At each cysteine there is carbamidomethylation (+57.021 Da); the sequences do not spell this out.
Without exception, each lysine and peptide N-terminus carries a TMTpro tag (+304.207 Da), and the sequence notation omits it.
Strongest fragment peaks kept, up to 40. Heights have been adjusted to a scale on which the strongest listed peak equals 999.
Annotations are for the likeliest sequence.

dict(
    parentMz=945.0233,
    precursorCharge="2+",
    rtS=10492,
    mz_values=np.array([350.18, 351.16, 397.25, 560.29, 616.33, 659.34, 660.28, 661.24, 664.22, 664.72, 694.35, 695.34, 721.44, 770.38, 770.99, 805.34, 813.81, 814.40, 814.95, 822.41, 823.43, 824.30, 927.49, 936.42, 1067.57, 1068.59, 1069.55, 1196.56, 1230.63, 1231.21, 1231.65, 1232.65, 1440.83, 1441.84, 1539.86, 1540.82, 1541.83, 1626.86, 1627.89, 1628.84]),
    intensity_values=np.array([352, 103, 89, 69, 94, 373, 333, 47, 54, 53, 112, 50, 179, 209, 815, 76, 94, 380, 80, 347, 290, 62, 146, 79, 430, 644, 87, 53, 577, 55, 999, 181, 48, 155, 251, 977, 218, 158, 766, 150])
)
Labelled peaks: 350.18 y3 +SPF, 659.34 y6 +PLV, 822.41 y7 +Y, 694.35 b3 +FLE, 1067.57 b6 +PYI, 1230.63 b7 +Y, 1440.83 b9 +PL, 1539.86 b10 +V, 1626.86 b11 +S, 805.34 y7-NH3, 351.16 y3 isotope, 695.34 b3 isotope
First choice: FLEPYIYPLVSPF (99%)
Modifications: only the fixed ones
Elemental formula: C90[13C]7H138N14[15N]2O22
Calculated mass: 1888.0347 Da
Error: -1.4 ppm
Cleavages seen: 6 of 12
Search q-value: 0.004
From protein: UPF0729 protein C18orf32 (C18orf32, Q8TCD1)
Location: 19-31
Measured neutral mass: 1888.032 Da
Peptide ends: one end was not made by the enzyme
Order taken from the database: F1-E3, P4-I6, P8-L9, P12-F13

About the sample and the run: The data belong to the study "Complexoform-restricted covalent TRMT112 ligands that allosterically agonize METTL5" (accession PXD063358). Organism of origin: Homo sapiens. Recorded for this sample: strain: Ramos; material: cells; extract: streptavidin enrichment of probe-labelled proteins (protein-directed ABPP); method: TMT multiplex, MS3, Orbitrap; multiplexed conditions: DMSO or competitors FWG-1A, FWG-1B, FWG-2A, FWG-2B (50 µM, 3 h) followed by alkyne probes FWG-3A, FWG-3B, FWG-4A, FWG-4B (10 µM, 1 h); fraction: 10. The proteins underwent trypsin digestion. Fragment ions were generated by CID. Fragment tolerance: 0.5 m/z.